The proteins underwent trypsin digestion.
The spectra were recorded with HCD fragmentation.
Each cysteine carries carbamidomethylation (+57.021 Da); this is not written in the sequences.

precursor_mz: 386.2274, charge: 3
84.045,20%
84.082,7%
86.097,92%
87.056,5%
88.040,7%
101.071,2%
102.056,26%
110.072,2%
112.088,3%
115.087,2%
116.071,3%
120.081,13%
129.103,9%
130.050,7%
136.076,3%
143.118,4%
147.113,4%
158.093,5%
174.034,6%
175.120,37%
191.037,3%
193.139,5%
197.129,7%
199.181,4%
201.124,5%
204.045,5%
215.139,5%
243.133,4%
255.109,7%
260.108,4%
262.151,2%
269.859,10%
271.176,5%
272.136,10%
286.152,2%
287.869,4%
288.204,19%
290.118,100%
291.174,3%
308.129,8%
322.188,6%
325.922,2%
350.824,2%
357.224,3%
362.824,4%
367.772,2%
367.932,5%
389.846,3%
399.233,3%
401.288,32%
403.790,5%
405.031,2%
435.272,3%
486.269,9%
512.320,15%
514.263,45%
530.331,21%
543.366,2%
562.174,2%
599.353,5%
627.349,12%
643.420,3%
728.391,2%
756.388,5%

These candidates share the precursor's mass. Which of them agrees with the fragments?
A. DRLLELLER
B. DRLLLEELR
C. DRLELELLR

Chosen: C (DRLELELLR). b and y ions that find a matching peak: 4 for A, 3 for B and 9 for C.

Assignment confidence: 0.99
Identified fragments:
84.045 Imm-E-H2O
86.097 Imm-L/I
88.040 a1
102.056 Imm-E
112.088 Imm-R-NH3
158.093 y1-NH3
175.120 y1
215.139 int(LE-CO)
243.133 int(LE)
255.109 b2-NH3
271.176 y2-NH3
272.136 b2
288.204 y2
357.224 a3
399.233 int(RLE)
401.288 y3
486.269 a4
512.320 y4-H2O
514.263 b4
530.331 y4
599.353 a5
627.349 b5
643.420 y5
728.391 a6
756.388 b6